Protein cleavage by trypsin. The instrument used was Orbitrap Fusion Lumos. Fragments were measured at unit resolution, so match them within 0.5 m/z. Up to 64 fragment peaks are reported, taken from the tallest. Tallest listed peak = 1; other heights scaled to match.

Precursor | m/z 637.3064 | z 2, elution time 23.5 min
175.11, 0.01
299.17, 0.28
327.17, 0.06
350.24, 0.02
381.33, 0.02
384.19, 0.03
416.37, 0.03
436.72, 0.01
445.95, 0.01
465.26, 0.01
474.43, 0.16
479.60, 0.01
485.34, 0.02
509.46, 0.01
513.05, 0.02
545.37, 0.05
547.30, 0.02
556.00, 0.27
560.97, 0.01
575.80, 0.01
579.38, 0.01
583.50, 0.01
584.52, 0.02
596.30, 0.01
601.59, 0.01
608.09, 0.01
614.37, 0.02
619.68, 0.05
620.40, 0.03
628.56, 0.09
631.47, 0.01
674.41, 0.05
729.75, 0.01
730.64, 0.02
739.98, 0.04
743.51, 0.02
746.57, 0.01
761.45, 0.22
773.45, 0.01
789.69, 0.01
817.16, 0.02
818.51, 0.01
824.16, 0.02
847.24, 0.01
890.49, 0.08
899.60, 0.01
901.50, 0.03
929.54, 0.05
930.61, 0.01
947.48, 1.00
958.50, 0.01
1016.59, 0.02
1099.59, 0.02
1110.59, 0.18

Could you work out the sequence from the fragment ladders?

For precursor m/z 637.3064 and charge 2+: neutral mass 1272.598 Da.

The y-ion series, read from the C-terminus, with a start of 19.018 (water plus a proton):
y 416.37: +397.35 = residues left unassigned
y 545.37: +129.00 = E
y 674.41: +129.04 = E
y 761.45: +87.04 = S
y 890.49: +129.04 = E
y 947.48: +56.99 = G
y 1110.59: +163.11 = Y
Remainder from the last y ion to MH+: 163.02 = Y

The b ladder begins at 1.007 (a proton) and is read from the N-terminus:
b2 327.17: +326.16 = maybe Y + Y
b3 384.19: +57.02 = G

What the steps support is YYGESEE[397.35]; they leave the rest open.

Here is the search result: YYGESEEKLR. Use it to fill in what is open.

397.35 Da is KLR, whose residues add up to 397.280.
Whole peptide: calculated 1272.599 Da, measured 1272.598.

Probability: 99%
Annotated peaks: 947.48 -> y(8); 299.17 -> a(2); 556.00 -> y(9)^2; 761.45 -> y(6); 1110.59 -> y(9); 474.43 -> y(8)^2; 628.56 -> prec-H2O^2; 890.49 -> y(7); 327.17 -> b(2); 929.54 -> y(8)-H2O; 545.37 -> y(4); 674.41 -> y(5); 384.19 -> b(3); 416.37 -> y(3); 930.61 -> y(8)-H2O M+1